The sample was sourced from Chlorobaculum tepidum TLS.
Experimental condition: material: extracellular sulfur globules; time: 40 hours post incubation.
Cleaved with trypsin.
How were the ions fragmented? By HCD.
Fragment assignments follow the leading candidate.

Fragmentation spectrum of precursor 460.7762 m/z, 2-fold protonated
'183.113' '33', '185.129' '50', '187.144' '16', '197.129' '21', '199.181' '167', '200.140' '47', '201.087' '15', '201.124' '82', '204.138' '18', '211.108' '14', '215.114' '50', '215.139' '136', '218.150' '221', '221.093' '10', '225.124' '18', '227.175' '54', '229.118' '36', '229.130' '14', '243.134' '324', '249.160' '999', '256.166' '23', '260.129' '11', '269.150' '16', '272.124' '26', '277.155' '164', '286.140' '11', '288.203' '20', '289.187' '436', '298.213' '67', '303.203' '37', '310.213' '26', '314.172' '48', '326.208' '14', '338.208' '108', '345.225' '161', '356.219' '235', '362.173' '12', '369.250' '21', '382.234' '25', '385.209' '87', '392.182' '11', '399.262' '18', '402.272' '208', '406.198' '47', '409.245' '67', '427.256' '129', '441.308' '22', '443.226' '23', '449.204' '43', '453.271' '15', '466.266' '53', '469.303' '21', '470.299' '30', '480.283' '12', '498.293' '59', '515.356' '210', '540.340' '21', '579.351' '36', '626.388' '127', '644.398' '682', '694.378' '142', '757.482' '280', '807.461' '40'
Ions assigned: a2 at 249.160, y6 at 644.398, y3 at 289.187, int. LE at 243.134, y7 at 757.482, int. LEL at 356.219, y2 at 218.150, y5 at 515.356, y4 at 402.272, int. LI-CO at 199.181, b2 at 277.155, int. LE-CO at 215.139, int. ELIA at 427.256, y6-H2O at 626.388, int. LEL-H2O at 338.208, y2-NH3 at 201.124, int. LIA at 298.213, int. LI at 227.175, int. IA at 185.129, y2-H2O at 200.140, b3 at 406.198, int. IAA at 256.166, int. LELI at 469.303, int. LIAA at 369.250, int. LE-H2O at 225.124
ID: YLELIAAK
Match confidence: near certain
Next best: none in contention
Mods: none
Calculated mass: 919.5379 Da
Precursor error: -0.0 ppm
Matched intensity: 79%
Backbone bonds with an ion: 6 of 7
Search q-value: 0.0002
From protein: Glycosyl transferase (CT1882, Q8KBA7)
Order taken from the database: A7-K8